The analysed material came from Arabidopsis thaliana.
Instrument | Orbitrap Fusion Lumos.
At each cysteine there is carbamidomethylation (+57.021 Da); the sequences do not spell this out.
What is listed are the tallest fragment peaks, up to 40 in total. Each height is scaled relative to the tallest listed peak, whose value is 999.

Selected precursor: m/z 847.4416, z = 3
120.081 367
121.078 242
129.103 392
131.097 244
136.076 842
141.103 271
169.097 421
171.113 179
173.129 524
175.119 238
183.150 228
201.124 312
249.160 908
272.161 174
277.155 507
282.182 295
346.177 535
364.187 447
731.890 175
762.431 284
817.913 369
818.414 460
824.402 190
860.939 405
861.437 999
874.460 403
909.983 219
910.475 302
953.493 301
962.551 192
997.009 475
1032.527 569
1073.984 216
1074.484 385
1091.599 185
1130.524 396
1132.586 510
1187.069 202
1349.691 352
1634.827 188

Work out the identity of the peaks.
136.076 imm(Y), 171.113 internal LG, 173.129 internal SI-CO, 175.119 y1, 201.124 internal SI, 249.160 a2, 272.161 internal SIA, 277.155 b2, 346.177 b3-H2O, 364.187 b3, 731.890 y13++, 762.431 y6, 817.913 y15++, 818.414 y15++ iso1, 874.460 y16++, 909.983 y17++, 910.475 y17++ iso1, 953.493 y18++, 962.551 y8, 997.009 y19++, 1032.527 y20++, 1091.599 y9, 1132.586 y22++, 1349.691 y12, 1634.827 y15

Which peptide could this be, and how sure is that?
LYSIASSALGDLGNSETVSLCVKR
Confidence in the match: 99%

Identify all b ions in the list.
b2 and b3.

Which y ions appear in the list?
y1, y6, y8, y9, y12, y13, y15, y16, y17, y18, y19, y20 and y22.

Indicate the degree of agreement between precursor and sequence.
Calculated m/z 847.4390 implies an error of +3.1 ppm.